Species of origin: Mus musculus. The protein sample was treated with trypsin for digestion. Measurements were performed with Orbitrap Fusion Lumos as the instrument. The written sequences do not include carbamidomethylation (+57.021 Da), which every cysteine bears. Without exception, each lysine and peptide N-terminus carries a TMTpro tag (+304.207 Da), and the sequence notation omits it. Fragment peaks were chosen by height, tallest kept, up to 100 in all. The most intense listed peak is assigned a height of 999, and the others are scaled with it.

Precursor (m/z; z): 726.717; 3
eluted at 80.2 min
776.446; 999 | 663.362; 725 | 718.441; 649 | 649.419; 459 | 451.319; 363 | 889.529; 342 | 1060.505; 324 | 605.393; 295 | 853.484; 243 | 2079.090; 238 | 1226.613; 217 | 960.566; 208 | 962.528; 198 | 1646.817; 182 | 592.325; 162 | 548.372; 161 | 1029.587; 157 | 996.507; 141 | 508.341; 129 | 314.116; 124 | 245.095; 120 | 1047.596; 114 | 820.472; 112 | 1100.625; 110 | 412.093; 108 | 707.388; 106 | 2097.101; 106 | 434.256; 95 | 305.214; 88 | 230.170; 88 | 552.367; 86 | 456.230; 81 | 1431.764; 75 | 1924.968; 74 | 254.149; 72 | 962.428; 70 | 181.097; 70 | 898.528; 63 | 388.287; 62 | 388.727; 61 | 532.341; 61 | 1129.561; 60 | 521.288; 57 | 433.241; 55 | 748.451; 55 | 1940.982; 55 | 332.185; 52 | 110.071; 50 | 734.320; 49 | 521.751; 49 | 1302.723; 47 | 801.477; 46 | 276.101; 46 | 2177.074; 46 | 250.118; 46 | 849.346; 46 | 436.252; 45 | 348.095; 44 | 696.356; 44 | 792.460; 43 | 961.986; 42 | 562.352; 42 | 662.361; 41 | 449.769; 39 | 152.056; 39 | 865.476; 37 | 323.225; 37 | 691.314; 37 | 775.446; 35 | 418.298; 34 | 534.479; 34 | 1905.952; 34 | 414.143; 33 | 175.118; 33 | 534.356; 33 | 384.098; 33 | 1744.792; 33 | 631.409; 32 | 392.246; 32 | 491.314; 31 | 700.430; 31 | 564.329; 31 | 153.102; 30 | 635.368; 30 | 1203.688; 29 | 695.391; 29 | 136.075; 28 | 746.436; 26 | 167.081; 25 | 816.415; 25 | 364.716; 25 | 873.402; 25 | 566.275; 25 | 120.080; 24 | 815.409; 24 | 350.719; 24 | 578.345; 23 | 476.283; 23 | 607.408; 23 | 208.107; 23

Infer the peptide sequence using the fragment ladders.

The neutral mass calculated from the precursor m/z 726.717 and charge 3+ is 2177.129 Da.

Reading the y ions from the C-terminus, with water plus a proton (19.018) as the start:
y1 451.319: +432.301 = K(+304.21)
y2 552.367: +101.048 = T
y3 649.419: +97.052 = P
y4 816.415: +166.996 = S(+79.97)
y6 1060.505: +244.090 = a gap consistent with M(+15.99) + P
Mass difference, last y ion to MH+: 1117.63 = residues left unassigned

b ions read from the N-terminal end; the starting point is a proton (1.007):
b1 434.256: +433.249 = E with the terminal +304.21
b2 521.288: +87.032 = S
b3 592.325: +71.037 = A
b4 663.362: +71.037 = A
b5 776.446: +113.084 = L/I
b6 889.529: +113.083 = L/I
b7 960.566: +71.037 = A
b8 1047.596: +87.030 = S

Joining the ladders at b 1047.596 and y 1060.505: 71.04 = A

Putting the steps together: ESAALLASA(244.090 Da)S(+79.97)PTK. This is not a full sequence. Mass does not tell L from I, so L stands for either.

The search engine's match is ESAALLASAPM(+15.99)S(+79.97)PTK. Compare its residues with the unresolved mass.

The gap of 244.090 is PM(+15.99), calculated 244.088.
Its calculated mass is 2177.130 Da, and the precursor gives 2177.129.

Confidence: 99%
Fragment ions: 451.319 y(1); 552.367 y(2); 649.419 y(3); 816.415 y(4); 1060.505 y(6); 566.275 y(7)++; 434.256 b(1); 521.288 b(2); 592.325 b(3); 663.362 b(4); 776.446 b(5); 889.529 b(6); 960.566 b(7); 1047.596 b(8); 534.356 y(2)-H2O; 631.409 y(3)-H2O; 718.441 y(4)-H3PO4; 865.476 y(5)-H3PO4; 433.241 y(5)-H3PO4++; 962.528 y(6)-H3PO4; 996.507 y(6)-CH4SO; 521.751 y(6)-H2O++; 1029.587 b(8)-H2O; 1100.625 b(9)-H2O; 564.329 a(3); 635.368 a(4); 748.451 a(5); 245.095 int PM(+15.99); 412.093 int PM(+15.99)S(+79.97); 305.214 cleaved tag